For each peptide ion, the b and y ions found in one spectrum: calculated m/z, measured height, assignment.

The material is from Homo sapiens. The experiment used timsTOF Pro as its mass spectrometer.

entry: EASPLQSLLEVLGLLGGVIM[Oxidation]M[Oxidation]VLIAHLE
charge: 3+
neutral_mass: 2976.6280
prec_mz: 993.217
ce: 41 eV
peaks:
- [398.203, 100, "y3"]
- [469.241, 91, "y4"]
- [582.325, 60, "y5"]
- [650.854, 37, "y11^2+"]
- [695.409, 69, "y6"]
- [707.875, 37, "y13^2+"]
- [764.417, 36, "y14^2+"]
- [1357.722, 8, "y12"]

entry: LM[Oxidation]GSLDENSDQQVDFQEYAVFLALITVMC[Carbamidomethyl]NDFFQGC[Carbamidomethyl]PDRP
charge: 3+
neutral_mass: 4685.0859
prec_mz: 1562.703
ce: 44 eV
peaks:
- [272.172, 51, "y2"]
- [318.148, 51, "b3"]
- [387.199, 52, "y3"]
- [484.251, 49, "y4"]
- [633.291, 64, "b6"]
- [644.282, 100, "y5"]
- [701.304, 52, "y6"]
- [762.334, 44, "b7"]
- [829.362, 35, "y7"]
- [876.377, 35, "b8"]
- [963.409, 57, "b9"]
- [976.431, 43, "y8"]
- [1035.466, 48, "y17^2+"]
- [1123.499, 25, "y9"]
- [1201.061, 72, "y20^2+"]
- [1206.494, 22, "b11"]
- [1238.526, 12, "y10"]
- [1250.595, 38, "y21^2+"]
- [1432.166, 33, "y24^2+"]
- [1512.599, 36, "y12"]

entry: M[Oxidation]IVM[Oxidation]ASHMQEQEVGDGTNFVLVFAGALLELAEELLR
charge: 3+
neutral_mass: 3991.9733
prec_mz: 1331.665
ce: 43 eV
peaks:
- [288.203, 85, "y2"]
- [360.195, 100, "b3"]
- [401.287, 58, "y3"]
- [530.330, 87, "y4"]
- [659.372, 57, "y5"]
- [730.409, 56, "y6"]
- [843.493, 28, "y7"]
- [879.014, 36, "y16^2+"]
- [928.548, 96, "y17^2+"]
- [938.897, 64, "b17^2+"]
- [972.536, 76, "y8"]
- [995.919, 63, "b18^2+"]
- [1069.453, 61, "b19^2+"]
- [1085.620, 61, "y9"]
- [1118.987, 62, "b20^2+"]
- [1175.529, 28, "b21^2+"]
- [1198.704, 58, "y10"]
- [1225.063, 37, "b22^2+"]
- [1269.741, 6, "y11"]
- [1273.697, 40, "y24^2+"]
- [1326.763, 20, "y12"]
- [1334.116, 50, "b24^2+"]
- [1362.627, 39, "b25^2+"]
- [1397.800, 34, "y13"]
- [1398.146, 26, "b26^2+"]

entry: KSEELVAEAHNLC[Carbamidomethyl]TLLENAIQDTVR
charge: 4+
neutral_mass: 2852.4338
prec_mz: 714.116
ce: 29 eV
peaks:
- [458.746, 100, "y8^2+"]
- [490.262, 46, "y4"]
- [618.321, 37, "y5"]
- [686.372, 66, "b6"]
- [731.405, 53, "y6"]
- [791.880, 35, "b14^2+"]
- [802.442, 49, "y7"]
- [848.422, 70, "b15^2+"]
- [904.964, 74, "b16^2+"]
- [916.485, 41, "y8"]
- [969.485, 47, "b17^2+"]
- [1026.507, 56, "b18^2+"]
- [1045.527, 30, "y9"]
- [1062.026, 62, "b19^2+"]

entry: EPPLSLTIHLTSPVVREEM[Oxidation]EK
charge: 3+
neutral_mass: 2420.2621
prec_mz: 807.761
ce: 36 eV
peaks:
- [552.233, 61, "y4"]
- [610.303, 30, "y10^2+"]
- [645.359, 89, "b12^2+"]
- [660.827, 72, "y11^2+"]
- [717.369, 72, "y12^2+"]
- [743.419, 100, "b14^2+"]
- [785.898, 38, "y13^2+"]
- [837.377, 52, "y6"]
- [842.440, 72, "y14^2+"]
- [851.487, 48, "b8"]
- [892.964, 60, "y15^2+"]
- [949.506, 75, "y16^2+"]
- [988.546, 42, "b9"]
- [993.022, 73, "y17^2+"]
- [1098.091, 52, "y19^2+"]
- [1132.567, 62, "y9"]
- [1146.617, 48, "y20^2+"]
- [1320.646, 8, "y11"]

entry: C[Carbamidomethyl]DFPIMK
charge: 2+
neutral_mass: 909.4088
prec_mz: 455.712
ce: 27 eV
peaks:
- [278.153, 83, "y2"]
- [391.237, 41, "y3"]
- [423.133, 100, "b3"]
- [488.290, 58, "y4"]
- [750.385, 93, "y6"]

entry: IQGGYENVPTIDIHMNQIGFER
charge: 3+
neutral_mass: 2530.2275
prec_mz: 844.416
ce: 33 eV
peaks:
- [242.150, 100, "b2"]
- [299.171, 48, "b3"]
- [356.193, 28, "b4"]
- [451.230, 36, "y3"]
- [497.742, 60, "y8^2+"]
- [508.251, 39, "y4"]
- [519.256, 43, "b5"]
- [566.272, 50, "y9^2+"]
- [622.814, 87, "y10^2+"]
- [648.299, 36, "b6"]
- [736.869, 38, "y12^2+"]
- [749.394, 23, "y6"]
- [762.342, 25, "b7"]
- [787.393, 33, "y13^2+"]
- [834.906, 57, "b15^2+"]
- [835.920, 74, "y14^2+"]
- [861.410, 60, "b8"]
- [863.437, 18, "y7"]
- [885.454, 72, "y15^2+"]
- [942.475, 62, "y16^2+"]
- [994.477, 22, "y8"]
- [1006.997, 43, "y17^2+"]
- [1012.499, 71, "b18^2+"]
- [1088.528, 25, "y18^2+"]
- [1117.039, 33, "y19^2+"]
- [1131.536, 31, "y9"]
- [1145.550, 63, "y20^2+"]
- [1179.065, 46, "b21^2+"]
- [1209.579, 59, "y21^2+"]